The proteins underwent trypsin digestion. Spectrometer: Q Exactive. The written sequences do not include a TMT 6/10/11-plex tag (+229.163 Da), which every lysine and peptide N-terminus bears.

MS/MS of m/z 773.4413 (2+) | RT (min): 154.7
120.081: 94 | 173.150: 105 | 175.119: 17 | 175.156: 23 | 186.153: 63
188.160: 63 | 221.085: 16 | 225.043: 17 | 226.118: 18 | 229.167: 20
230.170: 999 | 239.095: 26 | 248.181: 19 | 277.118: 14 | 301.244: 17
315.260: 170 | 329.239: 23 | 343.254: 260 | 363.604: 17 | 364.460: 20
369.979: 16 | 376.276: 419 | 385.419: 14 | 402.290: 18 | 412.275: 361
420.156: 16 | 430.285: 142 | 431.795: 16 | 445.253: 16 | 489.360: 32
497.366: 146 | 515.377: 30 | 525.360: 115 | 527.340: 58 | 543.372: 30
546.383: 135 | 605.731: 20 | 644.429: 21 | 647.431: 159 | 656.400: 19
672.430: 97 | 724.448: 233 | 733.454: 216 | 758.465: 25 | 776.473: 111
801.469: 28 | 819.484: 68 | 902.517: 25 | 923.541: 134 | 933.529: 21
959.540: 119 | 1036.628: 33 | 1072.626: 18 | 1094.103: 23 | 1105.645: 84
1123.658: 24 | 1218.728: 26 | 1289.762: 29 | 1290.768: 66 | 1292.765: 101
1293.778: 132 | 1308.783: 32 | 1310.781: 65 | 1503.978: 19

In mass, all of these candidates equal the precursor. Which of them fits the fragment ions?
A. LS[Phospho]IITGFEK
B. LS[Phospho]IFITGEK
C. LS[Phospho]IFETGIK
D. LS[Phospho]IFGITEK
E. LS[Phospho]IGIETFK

C, sequence LS[Phospho]IFETGIK. Matched b and y ions per candidate: 4 for A, 5 for B, 8 for C, 5 for D and 4 for E.

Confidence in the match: 99%
Identified fragments:
m/z 230.170: tag ion
m/z 376.276: y1
m/z 412.275: b2-H3PO4
m/z 343.254: b1
m/z 724.448: parent-H3PO4^2+
m/z 315.260: a1
m/z 647.431: y4
m/z 546.383: y3
m/z 923.541: y6
m/z 959.540: b7-H3PO4
m/z 525.360: b3-H3PO4
m/z 776.473: y5
m/z 672.430: b4-H3PO4
m/z 120.081: imm(F)
m/z 1105.645: y8-H3PO4
m/z 1036.628: y7
m/z 489.360: y2
m/z 801.469: b5-H3PO4
m/z 902.517: b6-H3PO4
m/z 758.465: y5-H2O
m/z 1072.626: b8-H3PO4
m/z 277.118: int FE